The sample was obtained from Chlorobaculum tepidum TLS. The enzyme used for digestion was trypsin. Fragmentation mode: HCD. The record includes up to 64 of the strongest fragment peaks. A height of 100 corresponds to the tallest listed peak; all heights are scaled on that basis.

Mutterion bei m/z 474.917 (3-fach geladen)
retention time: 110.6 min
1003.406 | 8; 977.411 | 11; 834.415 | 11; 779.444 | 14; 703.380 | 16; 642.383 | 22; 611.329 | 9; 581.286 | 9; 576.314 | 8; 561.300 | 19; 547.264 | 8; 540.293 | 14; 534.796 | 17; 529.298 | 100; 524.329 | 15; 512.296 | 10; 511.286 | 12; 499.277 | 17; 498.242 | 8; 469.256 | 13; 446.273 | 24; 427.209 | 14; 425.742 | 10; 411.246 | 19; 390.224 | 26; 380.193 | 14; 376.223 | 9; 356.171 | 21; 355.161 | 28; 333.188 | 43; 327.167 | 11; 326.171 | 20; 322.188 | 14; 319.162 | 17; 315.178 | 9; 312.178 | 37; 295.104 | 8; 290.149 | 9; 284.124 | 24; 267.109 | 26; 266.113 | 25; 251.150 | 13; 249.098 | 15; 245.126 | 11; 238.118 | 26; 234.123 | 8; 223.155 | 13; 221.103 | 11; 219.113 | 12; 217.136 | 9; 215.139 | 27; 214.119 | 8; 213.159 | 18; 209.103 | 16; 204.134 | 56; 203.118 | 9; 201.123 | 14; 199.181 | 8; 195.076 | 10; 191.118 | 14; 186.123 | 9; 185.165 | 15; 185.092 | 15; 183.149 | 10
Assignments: 204.134 (y2 +GK) | 319.162 (y3 +D) | 529.298 (y5 +PL) | 642.383 (y6 +L) | 779.444 (y7 +H) | 390.224 (y7 2+) | 425.742 (y8 2+ +A) | 499.277 (y9 2+ +F) | 534.796 (y10 2+ +A) | 284.124 (b3 +(pyro)-ETA) | 355.161 (b4 +A) | 186.123 (y2-H2O) | 511.286 (y5-H2O) | 195.076 (b2-H2O) | 266.113 (b3-H2O) | 185.092 (a2) | 327.167 (a4) | 214.119 (internal-AAA) | 290.149 (internal-AAF) | 322.188 (internal-AHL) | 326.171 (internal-PLD) | 356.171 (internal-FAH) | 427.209 (internal-AFAH) | 469.256 (internal-FAHL)
Putative peptide: (pyro)-ETAAAFAHLPLDGK, 75%